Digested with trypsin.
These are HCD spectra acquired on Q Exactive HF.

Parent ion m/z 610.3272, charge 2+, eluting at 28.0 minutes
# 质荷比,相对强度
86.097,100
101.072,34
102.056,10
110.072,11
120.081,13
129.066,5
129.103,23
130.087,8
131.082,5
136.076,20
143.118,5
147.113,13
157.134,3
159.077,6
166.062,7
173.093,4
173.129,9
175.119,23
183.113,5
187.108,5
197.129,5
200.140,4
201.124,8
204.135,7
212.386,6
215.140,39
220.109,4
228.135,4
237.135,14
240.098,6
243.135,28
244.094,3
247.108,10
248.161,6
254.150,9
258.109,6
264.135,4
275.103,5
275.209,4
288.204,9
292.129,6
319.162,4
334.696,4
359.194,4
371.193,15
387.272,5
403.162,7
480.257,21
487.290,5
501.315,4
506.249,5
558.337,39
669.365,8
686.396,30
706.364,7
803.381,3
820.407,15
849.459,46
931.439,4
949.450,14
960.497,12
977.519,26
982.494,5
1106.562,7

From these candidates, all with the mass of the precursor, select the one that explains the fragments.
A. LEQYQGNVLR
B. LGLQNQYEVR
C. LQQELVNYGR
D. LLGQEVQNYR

A

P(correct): 99%
Ions assigned:
86.097	Imm-L/I
101.072	Imm-Q
102.056	Imm-E
136.076	Imm-Y
175.119	y1+
215.140	a2+
240.098	internal EQ-H2O
243.135	b2+
258.109	internal EQ
264.135	internal QY-CO
288.204	y2+
292.129	internal QY
371.193	b3+
387.272	y3+
501.315	y4+
558.337	y5+
669.365	y6-NH3+
686.396	y6+
849.459	y7+
960.497	y8-NH3+
977.519	y8+
1106.562	y9+